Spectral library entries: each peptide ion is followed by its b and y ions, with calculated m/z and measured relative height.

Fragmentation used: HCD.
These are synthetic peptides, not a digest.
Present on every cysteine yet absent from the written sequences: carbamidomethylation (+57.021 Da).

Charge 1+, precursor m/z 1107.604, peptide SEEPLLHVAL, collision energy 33
(217.082,16%) "b(2)", (346.124,20%) "b(3)", (439.266,50%) "y(4)", (443.177,22%) "b(4)", (552.350,6%) "y(5)", (556.261,39%) "b(5)",
(669.345,45%) "b(6)", (762.487,15%) "y(7)", (806.404,100%) "b(7)", (905.473,45%) "b(8)", (976.510,21%) "b(9)"

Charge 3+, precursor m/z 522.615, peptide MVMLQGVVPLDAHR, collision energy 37
(175.119,16%) "y(1)", (231.116,27%) "b(2)", (306.167,1%) "y(5)^2", (312.178,4%) "y(2)", (354.693,22%) "y(6)^2", (362.157,11%) "b(3)",
(383.215,31%) "y(3)", (404.227,2%) "y(7)^2", (475.241,3%) "b(4)", (498.242,26%) "y(4)", (603.299,2%) "b(5)", (611.326,17%) "y(5)",
(660.321,8%) "b(6)", (708.379,100%) "y(6)", (807.447,23%) "y(7)", (906.516,4%) "y(8)", (963.537,16%) "y(9)", (1091.596,3%) "y(10)",
(1204.680,1%) "y(11)"

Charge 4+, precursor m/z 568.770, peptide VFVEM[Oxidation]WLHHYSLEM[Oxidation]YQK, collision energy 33
(147.113,48%) "y(1)", (159.090,43%) "immonium W", (247.144,100%) "b(2)", (275.171,16%) "y(2)", (346.213,4%) "b(3)", (414.202,4%) "y(6)^2",
(438.235,29%) "y(3)", (585.270,37%) "y(4)", (598.289,5%) "b(9)^2", (607.779,30%) "y(9)^2", (642.955,12%) "y(14)^3", (675.978,13%) "y(15)^3",
(676.309,66%) "y(10)^2", (714.313,40%) "y(5)", (723.337,10%) "b(11)^2", (725.001,11%) "y(16)^3", (732.851,19%) "y(11)^2", (825.890,33%) "y(12)^2",
(827.397,31%) "y(6)", (899.408,30%) "y(13)^2", (914.429,46%) "y(7)", (963.929,40%) "y(14)^2", (1077.492,35%) "y(8)", (1214.551,26%) "y(9)",
(1351.610,7%) "y(10)"

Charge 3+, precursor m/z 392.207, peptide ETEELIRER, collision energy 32
(175.119,22%) "y(1)", (230.635,8%) "y(3)^2", (231.098,8%) "b(2)", (287.177,21%) "y(4)^2", (304.162,10%) "y(2)", (343.719,54%) "y(5)^2",
(360.140,2%) "b(3)", (408.240,73%) "y(6)^2", (460.263,2%) "y(3)", (472.762,100%) "y(7)^2", (523.285,26%) "y(8)^2", (573.347,3%) "y(4)",
(686.431,2%) "y(5)"

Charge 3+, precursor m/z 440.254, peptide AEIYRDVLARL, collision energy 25
(132.102,1%) "y(1)", (180.124,1%) "y(3)^2", (201.087,20%) "b(2)", (236.666,1%) "y(4)^2", (288.203,1%) "y(2)", (314.171,1%) "b(3)",
(317.171,1%) "b(5)^2", (359.240,5%) "y(3)", (374.685,1%) "b(6)^2", (421.764,3%) "y(7)^2", (424.219,1%) "b(7)^2", (472.324,8%) "y(4)",
(477.234,1%) "b(4)", (503.296,33%) "y(8)^2", (559.838,100%) "y(9)^2", (571.393,1%) "y(5)", (594.330,1%) "b(10)^2", (624.359,18%) "y(10)^2",
(633.336,1%) "b(5)", (686.420,1%) "y(6)", (748.362,1%) "b(6)", (847.431,1%) "b(7)"

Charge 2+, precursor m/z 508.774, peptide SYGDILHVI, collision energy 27
(132.102,10%) "y(1)", (231.170,2%) "y(2)", (251.103,33%) "b(2)", (308.124,6%) "b(3)", (368.229,23%) "y(3)", (393.693,2%) "b(7)^2",
(423.151,5%) "b(4)", (465.258,7%) "y(8)^2", (481.313,10%) "y(4)", (594.397,9%) "y(5)", (709.424,9%) "y(6)", (766.446,100%) "y(7)",
(786.378,2%) "b(7)", (929.509,4%) "y(8)"